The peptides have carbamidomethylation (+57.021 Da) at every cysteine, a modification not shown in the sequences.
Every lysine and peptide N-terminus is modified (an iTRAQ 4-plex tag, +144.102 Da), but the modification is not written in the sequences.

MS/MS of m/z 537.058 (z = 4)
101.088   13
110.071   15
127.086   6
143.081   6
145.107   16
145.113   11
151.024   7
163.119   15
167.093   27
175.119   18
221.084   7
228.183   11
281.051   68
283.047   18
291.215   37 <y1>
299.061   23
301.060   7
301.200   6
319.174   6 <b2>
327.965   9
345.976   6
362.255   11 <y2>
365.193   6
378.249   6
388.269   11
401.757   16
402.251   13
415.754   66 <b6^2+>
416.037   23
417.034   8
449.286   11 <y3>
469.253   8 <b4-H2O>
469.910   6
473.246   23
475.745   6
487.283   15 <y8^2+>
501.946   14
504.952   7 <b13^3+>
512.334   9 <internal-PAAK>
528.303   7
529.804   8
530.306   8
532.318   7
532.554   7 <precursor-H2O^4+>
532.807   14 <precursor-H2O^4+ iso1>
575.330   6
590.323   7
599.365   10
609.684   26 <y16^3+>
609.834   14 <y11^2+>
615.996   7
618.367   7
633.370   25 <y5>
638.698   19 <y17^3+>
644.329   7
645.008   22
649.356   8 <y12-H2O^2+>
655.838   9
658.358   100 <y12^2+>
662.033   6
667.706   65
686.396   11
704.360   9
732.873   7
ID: SSPAAKPGSTPSRPSSAK (confident)
PTMs: only the fixed ones | Formula: C83[13C]9H157N26[15N]3O29 | Theoretical neutral mass: 2144.1915 Da | Backbone bonds with an ion: 9 of 17 | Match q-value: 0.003 | From protein: Microtubule-associated protein RP/EB family member 2 (MAPRE2, Q15555) | Position in protein: 208-225 | Neutral mass: 2144.203 Da | Order not fixed by the main ion series: P3-K6, G8-T10, P11-R13, P14-S15

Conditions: The sample was prepared from Homo sapiens. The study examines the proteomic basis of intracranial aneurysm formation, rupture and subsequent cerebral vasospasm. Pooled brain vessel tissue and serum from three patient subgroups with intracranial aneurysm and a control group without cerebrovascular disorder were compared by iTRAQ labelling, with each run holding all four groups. Pooled tissue disrupted in liquid nitrogen, lysed in 0.5% SDS/100 mM TEAB, BCA assay; serum pooled and depleted with MARS-14 column; iTRAQ labelling; LC-MS/MS on LTQ Orbitrap. Sample details: material: brain vessel tissue; groups in itraq mix: control and three intracranial aneurysm subgroups (pooled). Proteins were proteolysed with trypsin. Spectra were acquired by HCD fragmentation; the instrument was LTQ Orbitrap.